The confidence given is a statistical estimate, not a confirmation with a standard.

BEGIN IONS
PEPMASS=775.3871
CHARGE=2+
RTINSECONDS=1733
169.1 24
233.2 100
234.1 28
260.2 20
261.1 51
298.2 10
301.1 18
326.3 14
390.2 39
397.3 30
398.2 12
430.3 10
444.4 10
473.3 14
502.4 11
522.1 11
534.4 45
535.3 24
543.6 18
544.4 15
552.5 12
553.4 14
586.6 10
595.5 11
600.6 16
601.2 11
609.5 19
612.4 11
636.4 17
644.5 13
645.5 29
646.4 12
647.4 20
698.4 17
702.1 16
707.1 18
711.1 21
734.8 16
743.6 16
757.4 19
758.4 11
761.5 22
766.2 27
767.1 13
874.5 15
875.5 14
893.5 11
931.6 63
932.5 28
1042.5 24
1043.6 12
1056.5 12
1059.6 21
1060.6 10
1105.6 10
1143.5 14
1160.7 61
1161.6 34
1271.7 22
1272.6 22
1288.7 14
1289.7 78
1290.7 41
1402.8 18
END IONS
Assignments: y3 +YSK 397.3, y4 +H 534.4, y5 +I 647.4, y6 +N 761.5, y7 +L 874.5, y8 +G 931.6, y9 +Q 1059.6, y10 +T 1160.7, y11 +E 1289.7, y11++ 645.5, y12 +I 1402.8, y12++ 702.1, b2 +M[+15.9949]I 261.1, b3 +E 390.2, y11-H2O 1271.7, b4-H2O 473.3, b5-H2O 601.2, a2 233.2, a11 1288.7, y3 iso1 398.2, y8 iso1 932.5, y9 iso1 1060.6, y10 iso1 1161.6, y11 iso1 1290.7
Likeliest peptide: M[+15.9949]IETQGLNIHYSK (prob. 0.99)
Modified residues: oxidation on M1
Molecular formula: C67H108N18O22S
Monoisotopic mass: 1548.7606 Da
Error: -0.6 ppm
Intensity explained: 56%
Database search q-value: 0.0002
Neutral mass: 1548.760 Da

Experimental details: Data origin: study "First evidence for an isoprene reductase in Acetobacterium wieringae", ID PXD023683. An anaerobic enrichment culture dominated by Acetobacterium wieringae (with a minor Comamonas sp.) was grown on H2/bicarbonate with or without isoprene to find proteins involved in isoprene reduction to methylbutene. Label-free comparative metaproteomics of replicate cultures from both conditions was combined with metagenome-assembled genomes. The sample: organism: enrichment culture (Acetobacterium wieringae and Comamonas sp.); material: cells; medium: H2/bicarbonate minimal medium; treatment: no isoprene; time: 10 days. Protein digestion was performed with trypsin. Acquired on Orbitrap Fusion Lumos with HCD. Expect fragment mass errors of up to 0.5 m/z.